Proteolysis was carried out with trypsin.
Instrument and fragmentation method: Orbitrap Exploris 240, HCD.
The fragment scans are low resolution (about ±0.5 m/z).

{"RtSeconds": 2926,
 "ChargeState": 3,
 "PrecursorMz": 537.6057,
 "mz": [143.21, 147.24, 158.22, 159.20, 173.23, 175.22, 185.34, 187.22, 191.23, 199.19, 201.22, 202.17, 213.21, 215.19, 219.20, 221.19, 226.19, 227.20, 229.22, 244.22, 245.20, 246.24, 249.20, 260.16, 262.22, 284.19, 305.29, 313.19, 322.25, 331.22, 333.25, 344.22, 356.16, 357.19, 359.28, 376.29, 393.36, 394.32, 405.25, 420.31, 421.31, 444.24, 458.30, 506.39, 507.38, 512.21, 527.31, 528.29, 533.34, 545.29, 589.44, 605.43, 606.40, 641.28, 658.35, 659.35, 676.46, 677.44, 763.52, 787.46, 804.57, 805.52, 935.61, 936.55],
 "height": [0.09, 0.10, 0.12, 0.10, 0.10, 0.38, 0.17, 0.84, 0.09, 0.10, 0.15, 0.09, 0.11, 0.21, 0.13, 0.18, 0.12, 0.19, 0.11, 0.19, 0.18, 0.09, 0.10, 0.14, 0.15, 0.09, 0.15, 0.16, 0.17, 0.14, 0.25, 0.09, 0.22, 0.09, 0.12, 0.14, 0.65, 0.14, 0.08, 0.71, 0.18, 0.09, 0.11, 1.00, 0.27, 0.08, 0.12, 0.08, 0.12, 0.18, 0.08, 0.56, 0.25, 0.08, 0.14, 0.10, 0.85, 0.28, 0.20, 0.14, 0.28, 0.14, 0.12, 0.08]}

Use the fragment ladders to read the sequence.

The neutral mass of the precursor (m/z 537.6057, 3+) is 1609.795 Da.

y-ion ladder, read starting at the C-terminus, from H2O plus a proton (19.018):
y1 175.22: +156.20 = R
y2 322.25: +147.03 = F
y3 393.36: +71.11 = A
y4 506.39: +113.03 = L/I
y5 605.43: +99.04 = V
y6 676.46: +71.03 = A
y7 804.57: +128.11 = K/Q
y8 935.61: +131.04 = M
Final y -> MH+: 675.19 = a stretch of undetermined residues

Beginning at a proton (1.007), read the b ions from the N-terminus:
b2 215.19: +214.18 = a gap that could be D + V, or L/I + T
b3 344.22: +129.03 = E
b4 458.30: +114.08 = N
b5 545.29: +86.99 = S

b 545.29 plus y 935.61 differs from the neutral mass plus two protons by 130.91 = M

The steps fix <gap 214.18>ENSMM(K/Q)AVLAFR, where a mass stands for residues that they leave open. Mass does not tell L from I, so L stands for either.

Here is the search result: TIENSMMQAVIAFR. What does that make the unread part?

214.18 Da is TI, whose residues add up to 214.132.
Calculated mass 1609.796 Da; observed 1609.795 Da.

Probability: 0.99
Peak annotations:
175.22 → y1
187.22 → a2
215.19 → b2
322.25 → y2
344.22 → b3
376.29 → y3-17
393.36 → y3
394.32 → y3 M+1
458.30 → b4
506.39 → y4
507.38 → y4 M+1
527.31 → b5-18
545.29 → b5
605.43 → y5
606.40 → y5 M+1
658.35 → b6-18
676.46 → y6
677.44 → y6 M+1
804.57 → y7
805.52 → y7 M+1
935.61 → y8
936.55 → y8 M+1